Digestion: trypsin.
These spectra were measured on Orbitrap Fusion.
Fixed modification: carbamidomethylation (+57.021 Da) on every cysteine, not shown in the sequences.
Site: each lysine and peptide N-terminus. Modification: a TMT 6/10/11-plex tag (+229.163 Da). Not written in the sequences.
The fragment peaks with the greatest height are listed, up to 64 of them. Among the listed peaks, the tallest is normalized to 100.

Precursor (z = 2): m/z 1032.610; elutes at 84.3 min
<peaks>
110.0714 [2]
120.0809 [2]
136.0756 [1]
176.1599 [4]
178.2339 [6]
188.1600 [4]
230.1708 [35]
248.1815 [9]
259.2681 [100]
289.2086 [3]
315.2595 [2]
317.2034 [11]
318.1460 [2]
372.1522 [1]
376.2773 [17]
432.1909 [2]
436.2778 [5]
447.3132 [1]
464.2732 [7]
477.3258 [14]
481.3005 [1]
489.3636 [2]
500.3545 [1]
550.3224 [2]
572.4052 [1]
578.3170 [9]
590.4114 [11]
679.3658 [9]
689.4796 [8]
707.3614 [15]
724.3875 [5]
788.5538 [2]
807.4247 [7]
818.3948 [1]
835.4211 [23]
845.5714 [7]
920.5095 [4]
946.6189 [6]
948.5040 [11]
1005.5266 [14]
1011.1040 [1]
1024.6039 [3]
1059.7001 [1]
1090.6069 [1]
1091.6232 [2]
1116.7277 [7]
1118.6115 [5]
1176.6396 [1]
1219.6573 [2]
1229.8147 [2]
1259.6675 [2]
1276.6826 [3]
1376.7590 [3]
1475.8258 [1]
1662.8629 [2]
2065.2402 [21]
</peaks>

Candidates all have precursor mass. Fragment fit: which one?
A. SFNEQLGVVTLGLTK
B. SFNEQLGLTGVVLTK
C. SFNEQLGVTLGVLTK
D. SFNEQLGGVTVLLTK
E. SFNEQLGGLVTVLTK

Candidate B, SFNEQLGLTGVVLTK. Matching b and y ions: 13 for A, 20 for B, 14 for C, 13 for D and 14 for E.

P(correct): 99%
Assignments: 230.17: cleaved tag | 835.42: b5 | 376.28: y1 | 707.36: b4 | 1005.53: b7 | 477.33: y2 | 590.41: y3 | 317.20: b1 | 948.50: b6 | 679.37: a4 | 578.32: b3 | 689.48: y4 | 807.42: a5 | 845.57: y6 | 1116.73: y9 | 464.27: b2 | 946.62: y7 | 436.28: a2 | 1118.61: b8 | 920.51: a6 | 1276.68: b10 | 289.21: a1 | 1229.81: y10 | 550.32: a3 | 1219.66: b9 | 120.08: immonium F | 788.55: y5 | 1059.70: y8 | 372.15: internal NEQ | 818.39: b5-NH3 | 572.41: y3-H2O